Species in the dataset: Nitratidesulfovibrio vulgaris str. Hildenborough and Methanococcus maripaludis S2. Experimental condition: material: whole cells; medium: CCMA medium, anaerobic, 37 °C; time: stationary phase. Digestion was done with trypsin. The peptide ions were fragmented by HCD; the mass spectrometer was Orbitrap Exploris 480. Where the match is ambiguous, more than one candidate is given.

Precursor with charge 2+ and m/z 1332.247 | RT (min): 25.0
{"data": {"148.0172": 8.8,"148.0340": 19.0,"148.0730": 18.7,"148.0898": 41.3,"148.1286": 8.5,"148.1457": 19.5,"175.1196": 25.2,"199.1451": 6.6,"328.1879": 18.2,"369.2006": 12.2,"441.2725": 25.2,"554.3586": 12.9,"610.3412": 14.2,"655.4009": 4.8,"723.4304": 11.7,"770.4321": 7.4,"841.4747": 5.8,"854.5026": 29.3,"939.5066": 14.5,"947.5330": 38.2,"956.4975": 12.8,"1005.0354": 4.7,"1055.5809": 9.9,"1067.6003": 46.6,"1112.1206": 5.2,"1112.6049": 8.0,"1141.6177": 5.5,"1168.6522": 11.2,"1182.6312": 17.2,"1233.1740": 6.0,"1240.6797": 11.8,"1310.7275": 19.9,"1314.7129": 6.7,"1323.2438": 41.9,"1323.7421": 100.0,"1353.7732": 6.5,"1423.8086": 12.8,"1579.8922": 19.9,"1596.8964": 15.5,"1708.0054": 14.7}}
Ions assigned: 175.1196 is y1; 199.1451 is b2; 328.1879 is b3; 369.2006 is y3; 441.2725 is b4; 554.3586 is b5; 610.3412 is y6; 655.4009 is b6; 723.4304 is y7; 770.4321 is b7; 841.4747 is b8; 854.5026 is y16(2+); 939.5066 is y9; 947.5330 is y18(2+); 956.4975 is b9; 1005.0354 is y19(2+); 1055.5809 is y20(2+); 1067.6003 is y10; 1112.1206 is y21(2+); 1141.6177 is b11; 1168.6522 is y22(2+); 1182.6312 is y11; 1233.1740 is y23(2+); 1240.6797 is b12; 1310.7275 is y12; 1323.2438 is p-H2O(2+); 1323.7421 is p-NH3(2+); 1353.7732 is b13; 1423.8086 is y13; 1579.8922 is y15; 1596.8964 is b15; 1708.0054 is y16
Peptide: VVELITDADKGVIKDKSEIGAIGHR
P(correct): 0.99
Not ruled out: none
Formula: C116H199N33O38 | Explained intensity: 82% | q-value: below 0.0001 | Protein's organism: Nitratidesulfovibrio vulgaris | Neutral mass: 2662.479 Da